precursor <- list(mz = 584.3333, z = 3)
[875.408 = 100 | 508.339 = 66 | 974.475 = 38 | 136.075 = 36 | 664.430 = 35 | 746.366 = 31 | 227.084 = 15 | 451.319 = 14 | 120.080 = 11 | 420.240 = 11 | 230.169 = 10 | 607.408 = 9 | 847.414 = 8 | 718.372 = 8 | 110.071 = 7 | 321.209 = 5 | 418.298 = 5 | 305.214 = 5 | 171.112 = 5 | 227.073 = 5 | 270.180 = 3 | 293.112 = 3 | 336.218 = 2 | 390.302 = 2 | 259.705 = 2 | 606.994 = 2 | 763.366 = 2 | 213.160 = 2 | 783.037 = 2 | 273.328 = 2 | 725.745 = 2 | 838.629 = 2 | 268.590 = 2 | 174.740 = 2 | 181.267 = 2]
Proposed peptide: [+304.2071]-DYYEVLGVGK[+304.2071]
Match confidence: secure
Alternative assignments: nothing close
Modifications: a TMTpro tag on the N-terminus and a TMTpro tag on K10; Mass error: -1.0 ppm; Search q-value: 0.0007; Observed mass: 1749.978 Da
Labelled peaks:
* 451.319 = y1
* 508.339 = y2
* 607.408 = y3
* 664.430 = y4
* 420.240 = b1
* 746.366 = b3
* 875.408 = b4
* 974.475 = b5
* 718.372 = a3
* 847.414 = a4
* 171.112 = internal LG
* 213.160 = internal VL
* 270.180 = internal VLG
* 293.112 = internal YE
* 136.075 = imm Y
* 305.214 = intact tag

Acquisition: The protease here was trypsin. Instrument = Orbitrap Exploris 480. Charge deconvolution was applied to those fragments whose charge was readable.